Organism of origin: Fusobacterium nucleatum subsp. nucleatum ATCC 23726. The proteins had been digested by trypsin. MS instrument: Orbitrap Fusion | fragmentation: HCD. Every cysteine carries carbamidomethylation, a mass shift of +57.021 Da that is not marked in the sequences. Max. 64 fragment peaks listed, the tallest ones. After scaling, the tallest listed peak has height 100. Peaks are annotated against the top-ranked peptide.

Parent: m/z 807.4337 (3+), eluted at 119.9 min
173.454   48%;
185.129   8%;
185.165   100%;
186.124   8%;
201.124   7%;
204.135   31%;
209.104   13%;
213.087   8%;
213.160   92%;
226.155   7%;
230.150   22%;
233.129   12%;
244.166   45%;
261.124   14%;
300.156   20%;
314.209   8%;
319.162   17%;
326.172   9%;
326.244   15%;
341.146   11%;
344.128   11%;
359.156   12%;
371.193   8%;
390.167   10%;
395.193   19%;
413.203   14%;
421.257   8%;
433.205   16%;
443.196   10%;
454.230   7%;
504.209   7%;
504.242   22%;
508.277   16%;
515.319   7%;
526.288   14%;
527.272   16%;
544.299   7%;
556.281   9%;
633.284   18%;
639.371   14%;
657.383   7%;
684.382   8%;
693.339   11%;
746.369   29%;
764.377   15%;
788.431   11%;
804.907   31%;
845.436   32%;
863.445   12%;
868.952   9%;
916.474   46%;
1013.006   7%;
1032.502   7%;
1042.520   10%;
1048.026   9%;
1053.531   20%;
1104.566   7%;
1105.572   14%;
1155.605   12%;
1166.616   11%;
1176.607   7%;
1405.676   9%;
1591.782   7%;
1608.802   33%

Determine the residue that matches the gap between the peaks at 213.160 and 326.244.
The observed gap, 113.084, agrees with the residue mass of leucine or isoleucine (L/I), 113.084.

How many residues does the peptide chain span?
Peptide length = 23 residues.

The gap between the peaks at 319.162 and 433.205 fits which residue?
The distance between the peaks is 114.043, which fits the residue mass of asparagine (N), 114.043.

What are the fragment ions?
204.135 -> y2+, 319.162 -> y3+, 433.205 -> y4+, 504.242 -> y5+, 633.284 -> y6+, 746.369 -> y7+, 845.436 -> y8+, 916.474 -> y9+, 1053.531 -> y10+, 527.272 -> y10++, 1166.616 -> y11+, 1608.802 -> y15+, 804.907 -> y15++, 868.952 -> y16++, 1048.026 -> y20++, 1104.566 -> y21++, 213.160 -> b2+, 326.244 -> b3+, 1155.605 -> b11+, 788.431 -> b15++, 186.124 -> y2-H2O+, 1591.782 -> y15-NH3+, 185.165 -> a2+, 185.129 -> int IA, 209.104 -> int HA, 226.155 -> int KP, 230.150 -> int TK, 300.156 -> int IAD, 344.128 -> int PMD, 359.156 -> int ADAT, 371.193 -> int IADA, 421.257 -> int VLHA, 443.196 -> int PMDV, 556.281 -> int PMDVL, 693.339 -> int PMDVLH

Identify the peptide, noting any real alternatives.
1) IVIADATKPMDVLHAVLEANDGK: 99%